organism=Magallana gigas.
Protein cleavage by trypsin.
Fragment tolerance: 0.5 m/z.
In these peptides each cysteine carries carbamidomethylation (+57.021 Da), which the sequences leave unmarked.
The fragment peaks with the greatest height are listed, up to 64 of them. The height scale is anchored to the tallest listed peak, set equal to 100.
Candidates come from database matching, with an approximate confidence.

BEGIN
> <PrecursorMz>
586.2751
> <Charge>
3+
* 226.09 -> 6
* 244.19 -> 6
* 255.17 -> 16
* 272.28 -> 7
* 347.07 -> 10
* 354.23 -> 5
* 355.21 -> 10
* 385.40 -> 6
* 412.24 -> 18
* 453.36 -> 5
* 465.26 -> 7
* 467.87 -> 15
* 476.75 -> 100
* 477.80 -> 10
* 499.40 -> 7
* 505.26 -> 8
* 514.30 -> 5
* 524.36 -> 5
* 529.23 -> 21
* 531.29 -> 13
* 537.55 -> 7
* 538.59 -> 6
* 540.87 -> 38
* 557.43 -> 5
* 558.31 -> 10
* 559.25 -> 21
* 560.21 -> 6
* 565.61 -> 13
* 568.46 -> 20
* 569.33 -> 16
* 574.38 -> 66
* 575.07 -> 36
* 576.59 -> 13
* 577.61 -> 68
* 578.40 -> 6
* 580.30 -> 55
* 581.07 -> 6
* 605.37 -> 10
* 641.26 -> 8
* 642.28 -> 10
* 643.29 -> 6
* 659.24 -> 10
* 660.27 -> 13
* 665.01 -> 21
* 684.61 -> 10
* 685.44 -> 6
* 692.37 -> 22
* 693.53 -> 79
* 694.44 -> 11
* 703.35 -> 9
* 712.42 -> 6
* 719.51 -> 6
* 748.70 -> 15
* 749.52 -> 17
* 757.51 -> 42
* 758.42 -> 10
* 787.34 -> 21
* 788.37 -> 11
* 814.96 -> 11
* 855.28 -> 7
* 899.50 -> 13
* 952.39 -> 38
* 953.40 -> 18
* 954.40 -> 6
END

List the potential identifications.
QDQGFTKPYSEETAR
Est. probability: 99%

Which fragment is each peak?
mz,ion
347.07,y_3 +TAR
605.37,y_5 +EE
692.37,y_6 +S
855.28,y_7 +Y
952.39,y_8 +P
476.75,y_8++
540.87,y_9++ +K
665.01,y_11++ +FT
693.53,y_12++ +G
757.51,y_13++ +Q
814.96,y_14++ +D
244.19,b_2 +QD
641.26,b_11++
467.87,y_8-H2O++
226.09,b_2-H2O
354.23,b_3-H2O
412.24,b_4-NH3
558.31,b_5-H2O
559.25,b_5-NH3
659.24,b_6-H2O
660.27,b_6-NH3
787.34,b_7-H2O
524.36,b_9-H2O++
580.30,precursor-H2O+++
560.21,b_5-NH3 isotope
788.37,b_7-H2O isotope
953.40,y_8 isotope